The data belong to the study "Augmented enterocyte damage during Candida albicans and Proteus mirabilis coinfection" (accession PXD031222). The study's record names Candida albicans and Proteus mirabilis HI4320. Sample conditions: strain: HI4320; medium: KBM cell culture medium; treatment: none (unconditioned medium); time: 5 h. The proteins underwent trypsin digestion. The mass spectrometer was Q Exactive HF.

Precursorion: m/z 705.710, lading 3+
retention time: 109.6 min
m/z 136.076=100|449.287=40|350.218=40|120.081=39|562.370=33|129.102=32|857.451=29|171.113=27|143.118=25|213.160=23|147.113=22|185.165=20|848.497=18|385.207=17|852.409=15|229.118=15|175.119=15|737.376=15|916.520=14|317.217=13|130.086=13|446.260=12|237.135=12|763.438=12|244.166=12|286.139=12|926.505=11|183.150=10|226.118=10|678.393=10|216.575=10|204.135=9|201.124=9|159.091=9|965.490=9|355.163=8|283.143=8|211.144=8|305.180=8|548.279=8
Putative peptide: VLHVIPQEYAIDYQEGIK
How sure: very high, 99%
Modifications: none; Explained intensity: 70%; Bonds covered: 11 of 17; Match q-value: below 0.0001; Protein match: Cell division protein FtsA (ftsA, B4F107); Residues: 127-144; Organism: Proteus mirabilis; Precursor neutral mass: 2114.108 Da
Labelled peaks:
m/z 136.076=100 Imm-Y|449.287=40 b4|350.218=40 b3|120.081=39 unknown|562.370=33 b5|129.102=32 y1-H2O|857.451=29 unknown|171.113=27 int. GI|143.118=25 int. GI-CO|213.160=23 b2|147.113=22 y1|185.165=20 a2|848.497=18 unknown|385.207=17 unknown|852.409=15 y7|229.118=15 int. ID|175.119=15 unknown|737.376=15 y6|916.520=14 b8|317.217=13 y3|130.086=13 y1-NH3|446.260=12 y4|237.135=12 int. HV|763.438=12 unknown|244.166=12 unknown|286.139=12 unknown|926.505=11 unknown|183.150=10 int. IP-CO|226.118=10 int. PQ|678.393=10 unknown|216.575=10 unknown|204.135=9 unknown|201.124=9 int. ID-CO|159.091=9 unknown|965.490=9 y8|355.163=8 int. PQE|283.143=8 unknown|211.144=8 int. IP|305.180=8 unknown|548.279=8 unknown